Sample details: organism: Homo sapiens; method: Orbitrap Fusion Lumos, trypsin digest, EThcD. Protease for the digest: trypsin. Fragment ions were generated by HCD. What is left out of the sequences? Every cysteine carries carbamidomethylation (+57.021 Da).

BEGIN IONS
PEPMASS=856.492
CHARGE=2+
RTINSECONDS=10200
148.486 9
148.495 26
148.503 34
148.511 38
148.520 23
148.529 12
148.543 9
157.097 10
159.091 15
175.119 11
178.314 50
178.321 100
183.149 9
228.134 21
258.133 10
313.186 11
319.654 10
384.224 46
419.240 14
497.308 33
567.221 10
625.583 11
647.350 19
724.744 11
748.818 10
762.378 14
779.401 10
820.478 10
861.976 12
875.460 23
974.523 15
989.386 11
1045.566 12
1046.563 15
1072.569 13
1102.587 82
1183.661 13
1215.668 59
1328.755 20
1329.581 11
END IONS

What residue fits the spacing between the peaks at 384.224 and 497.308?
Between the peaks lies a gap of 113.084, matching leucine or isoleucine (L/I), for which the residue mass is 113.084.

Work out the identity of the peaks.
y10 (1102.587) | y11 (1215.668) | b3 (384.224) | b4 (497.308) | y7 (875.460) | internal VQ (228.134) | y12 (1328.755) | y5 (647.350) | y8 (974.523) | y9 M+1 (1046.563) | y3 (419.240) | y6 (762.378) | y9 (1045.566) | y1 (175.119) | b1 (157.097)

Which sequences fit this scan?
[Carbamyl]-IVQIIGAVIDVEFPR (highly likely, 85%)

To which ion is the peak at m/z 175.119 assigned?
m/z 175.119: y1, the last residue (R), charge 1+.

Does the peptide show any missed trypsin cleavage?
Zero.

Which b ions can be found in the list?
b1, b3 and b4.